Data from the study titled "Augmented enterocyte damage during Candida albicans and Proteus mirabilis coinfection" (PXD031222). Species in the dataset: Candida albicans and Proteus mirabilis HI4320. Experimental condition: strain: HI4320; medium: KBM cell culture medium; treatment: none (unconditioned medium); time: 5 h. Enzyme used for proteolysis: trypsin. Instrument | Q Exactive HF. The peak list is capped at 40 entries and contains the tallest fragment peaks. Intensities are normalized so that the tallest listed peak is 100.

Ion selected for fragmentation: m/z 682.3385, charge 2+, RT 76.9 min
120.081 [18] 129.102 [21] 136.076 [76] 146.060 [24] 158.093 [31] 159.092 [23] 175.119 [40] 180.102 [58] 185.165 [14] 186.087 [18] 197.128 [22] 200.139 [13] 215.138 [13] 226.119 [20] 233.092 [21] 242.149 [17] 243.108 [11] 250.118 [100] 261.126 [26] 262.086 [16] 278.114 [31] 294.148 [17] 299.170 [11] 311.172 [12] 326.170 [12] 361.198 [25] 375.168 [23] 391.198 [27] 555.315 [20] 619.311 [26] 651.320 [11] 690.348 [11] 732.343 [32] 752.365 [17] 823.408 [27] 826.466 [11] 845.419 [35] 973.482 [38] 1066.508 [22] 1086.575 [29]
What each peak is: imm(Y) at 136.076 | y1-NH3 at 158.093 | imm(W) at 159.092 | y1 at 175.119 | int(LQ) at 242.149 | int(NQ) at 243.108 | a2 at 250.118 | b2 at 278.114 | y2 at 361.198 | b3 at 391.198 | y5 at 732.343 | y6 at 845.419 | y7 at 973.482 | y8 at 1086.575
Proposed peptides:
#1 NYLQINQEWR (confidence 0.99)
Elemental formula: C61H90N18O18
Theoretical neutral mass: 1362.6680 Da
Mass error: -4.1 ppm
Bond coverage: 6 of 9
Observed mass: 1362.662 Da